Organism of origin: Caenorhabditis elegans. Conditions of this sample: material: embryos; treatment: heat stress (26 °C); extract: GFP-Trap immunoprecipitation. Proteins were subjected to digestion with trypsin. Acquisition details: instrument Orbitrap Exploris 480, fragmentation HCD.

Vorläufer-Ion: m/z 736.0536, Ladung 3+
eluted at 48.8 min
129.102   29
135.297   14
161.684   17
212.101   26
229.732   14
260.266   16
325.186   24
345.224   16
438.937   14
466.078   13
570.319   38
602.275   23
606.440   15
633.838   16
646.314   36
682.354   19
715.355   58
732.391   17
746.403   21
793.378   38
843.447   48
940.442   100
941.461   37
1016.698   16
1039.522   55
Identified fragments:
* 345.22 = y(3) +LGR
* 646.31 = y(6) +GED
* 793.38 = y(7) +F
* 940.44 = y(8) +F
* 1039.52 = y(9) +V
* 633.84 = y(11)++ +NI
* 682.35 = y(12)++ +P
* 746.40 = y(13)++ +K
* 602.28 = b(5)
* 715.36 = b(6) +I
* 843.45 = b(7) +K
* 212.10 = int(PN)
* 325.19 = int(PNI)
Suggested sequence: RC[Carbamidomethyl]EGVIKPNIVFFGEDLGR
Chance of being right: 0.99
Molecular formula: C98H156N28O28S; Monoisotopic mass: 2205.1365 Da; Precursor mass error: +1.1 ppm; Bond coverage: 9 of 18; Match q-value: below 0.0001; Protein: NAD-dependent protein deacetylase sir-2.1 (sir-2.1, Q21921); Position in protein: 289-307; Protein's organism: Caenorhabditis elegans